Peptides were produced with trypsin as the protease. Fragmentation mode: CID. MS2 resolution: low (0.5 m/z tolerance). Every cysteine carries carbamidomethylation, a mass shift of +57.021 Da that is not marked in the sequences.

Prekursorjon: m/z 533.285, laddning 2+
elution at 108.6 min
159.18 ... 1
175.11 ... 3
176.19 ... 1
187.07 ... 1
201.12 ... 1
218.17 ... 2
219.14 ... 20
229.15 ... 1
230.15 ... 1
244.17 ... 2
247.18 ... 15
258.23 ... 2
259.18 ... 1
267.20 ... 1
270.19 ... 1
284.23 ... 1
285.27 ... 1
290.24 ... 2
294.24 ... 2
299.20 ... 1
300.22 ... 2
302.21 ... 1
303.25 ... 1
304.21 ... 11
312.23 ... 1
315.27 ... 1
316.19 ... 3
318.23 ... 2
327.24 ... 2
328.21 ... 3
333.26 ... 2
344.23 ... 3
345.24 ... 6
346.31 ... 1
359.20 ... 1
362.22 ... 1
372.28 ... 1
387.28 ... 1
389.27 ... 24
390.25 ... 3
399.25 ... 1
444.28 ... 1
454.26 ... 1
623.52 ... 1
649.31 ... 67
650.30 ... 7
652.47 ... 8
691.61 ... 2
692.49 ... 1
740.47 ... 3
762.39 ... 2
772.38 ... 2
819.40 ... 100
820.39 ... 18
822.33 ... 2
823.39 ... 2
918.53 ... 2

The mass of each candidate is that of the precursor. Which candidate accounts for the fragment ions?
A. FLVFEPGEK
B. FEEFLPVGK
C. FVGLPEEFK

Chosen: C (FVGLPEEFK). Totals of matched b and y ions: 2 for A, 3 for B and 8 for C.

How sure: very high, 99%
Labelled peaks: a2 (219.14) | b2 (247.18) | y2 (294.24) | b3 (304.21) | y5-H2O 2+ (316.19) | a4 (389.27) | y5 (649.31) | y5 iso1 (650.30) | y6 (762.39) | y7 (819.40) | y7 iso1 (820.39) | y8 (918.53)